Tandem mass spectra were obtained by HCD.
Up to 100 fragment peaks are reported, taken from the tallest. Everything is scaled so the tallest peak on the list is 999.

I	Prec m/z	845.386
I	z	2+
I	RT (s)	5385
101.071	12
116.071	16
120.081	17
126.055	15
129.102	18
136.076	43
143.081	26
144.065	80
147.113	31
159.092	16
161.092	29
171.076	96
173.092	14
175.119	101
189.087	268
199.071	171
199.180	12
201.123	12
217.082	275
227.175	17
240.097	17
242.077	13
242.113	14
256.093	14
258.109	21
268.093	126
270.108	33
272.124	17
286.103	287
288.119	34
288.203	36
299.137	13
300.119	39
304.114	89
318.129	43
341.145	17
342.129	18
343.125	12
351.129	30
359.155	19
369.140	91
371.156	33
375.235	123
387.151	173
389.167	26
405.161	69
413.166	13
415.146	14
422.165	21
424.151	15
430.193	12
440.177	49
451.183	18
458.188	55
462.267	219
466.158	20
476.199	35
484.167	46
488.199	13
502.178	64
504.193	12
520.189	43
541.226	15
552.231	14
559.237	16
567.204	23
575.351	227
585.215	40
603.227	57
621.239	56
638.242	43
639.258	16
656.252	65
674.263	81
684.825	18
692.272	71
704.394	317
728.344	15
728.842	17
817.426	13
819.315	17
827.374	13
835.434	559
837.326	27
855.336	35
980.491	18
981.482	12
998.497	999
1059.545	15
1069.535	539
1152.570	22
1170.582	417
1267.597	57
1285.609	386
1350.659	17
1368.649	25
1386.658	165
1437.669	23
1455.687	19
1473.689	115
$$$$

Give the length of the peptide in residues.
It has 15 residues.

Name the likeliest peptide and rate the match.
DTSTDTAYMELSSLR (prob. 99%)

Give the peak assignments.
y1	175.119
y2	288.203
y3	375.235
y4	462.267
y5	575.351
y6	704.394
y7	835.434
y8	998.497
y9	1069.535
y10	1170.582
y11	1285.609
y12	1386.658
y13	1473.689
b2	217.082
b3	304.114
b4	405.161
b5	520.189
b6	621.239
b7	692.272
b8	855.336
y7-H2O	817.426
y8-H2O	980.491
y10-H2O	1152.570
y11-H2O	1267.597
y12-H2O	1368.649
y12-H2O²⁺	684.825
y13-H2O	1455.687
y13-H2O²⁺	728.344
b2-H2O	199.071
b3-H2O	286.103
b4-H2O	387.151
b5-H2O	502.178
b6-H2O	603.227
b7-H2O	674.263
b8-H2O	837.326
a2	189.087
TA internal	173.092
LS internal	201.123
DTA-H2O internal	270.108
DTA internal	288.119
TDT-H2O internal	300.119
TDT internal	318.129
TDTA internal	389.167
YME internal	424.151
DTAY internal	451.183
Y immonium	136.076
y13-H2O²⁺ 13C	728.842

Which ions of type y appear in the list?
y1, y2, y3, y4, y5, y6, y7, y8, y9, y10, y11, y12 and y13.